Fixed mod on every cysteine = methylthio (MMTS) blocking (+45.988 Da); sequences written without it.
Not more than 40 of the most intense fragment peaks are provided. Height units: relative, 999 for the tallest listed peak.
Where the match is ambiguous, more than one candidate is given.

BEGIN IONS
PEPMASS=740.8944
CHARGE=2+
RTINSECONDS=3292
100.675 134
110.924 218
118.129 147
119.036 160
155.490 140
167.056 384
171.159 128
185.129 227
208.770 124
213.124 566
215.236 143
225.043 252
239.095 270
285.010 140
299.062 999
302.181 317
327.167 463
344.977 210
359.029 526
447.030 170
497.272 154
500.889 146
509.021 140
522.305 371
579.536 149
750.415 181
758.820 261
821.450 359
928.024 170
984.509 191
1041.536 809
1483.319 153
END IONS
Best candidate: (fo)-ALNLGYALDYALR (confidence 0.85)
Mods: formylation on the N-terminus; Formula: C68H105N17O20; Bond coverage: 7 of 12; From protein: Collagen alpha-3(VI) chain (Col6a3, E9PWQ3); Residues: 912-924; Taxon: Mus musculus; Residues whose order the peaks leave open: A1-L2, L8-D9, Y10-R13
Fragment matches: 522.305 -> y4 | 750.415 -> y6 | 821.450 -> y7 | 984.509 -> y8 | 1041.536 -> y9 | 213.124 -> b2 | 327.167 -> b3 | 497.272 -> b5 | 185.129 -> a2

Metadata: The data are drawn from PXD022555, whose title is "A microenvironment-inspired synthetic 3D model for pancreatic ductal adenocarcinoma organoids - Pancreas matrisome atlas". Derived from Mus musculus. Proteolysis was carried out with trypsin. Instrument of acquisition: Q Exactive HF-X.